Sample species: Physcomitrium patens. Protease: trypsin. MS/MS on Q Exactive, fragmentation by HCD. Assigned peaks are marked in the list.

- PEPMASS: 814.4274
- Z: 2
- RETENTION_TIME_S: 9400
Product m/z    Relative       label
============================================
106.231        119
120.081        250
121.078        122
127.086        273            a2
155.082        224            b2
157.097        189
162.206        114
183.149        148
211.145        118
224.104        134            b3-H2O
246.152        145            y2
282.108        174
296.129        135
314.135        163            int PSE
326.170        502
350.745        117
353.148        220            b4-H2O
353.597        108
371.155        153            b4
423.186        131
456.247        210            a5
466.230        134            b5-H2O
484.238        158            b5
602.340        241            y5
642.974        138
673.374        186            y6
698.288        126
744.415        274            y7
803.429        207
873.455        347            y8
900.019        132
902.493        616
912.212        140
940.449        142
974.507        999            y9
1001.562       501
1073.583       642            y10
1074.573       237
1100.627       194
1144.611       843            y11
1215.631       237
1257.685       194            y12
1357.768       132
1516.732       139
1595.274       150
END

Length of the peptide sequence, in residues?
Number of residues: 16.

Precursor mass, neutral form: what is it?
M = (m/z − 1.00728) × 2 = 1626.840 Da.

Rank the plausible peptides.
GPSELAVTEAAWGLAR
ID confidence: 99%

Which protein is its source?
Fructose-bisphosphate aldolase (LOC112279073, A0A2K1L1Z3), residues 190 to 205 (other genes whose proteins hold it: 2).

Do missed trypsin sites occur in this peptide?
No site was missed.

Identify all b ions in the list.
b2, b4 and b5.

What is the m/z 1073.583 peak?
m/z 1073.583 is y10: the last 10 residues (VTEAAWGLAR), charge 1+.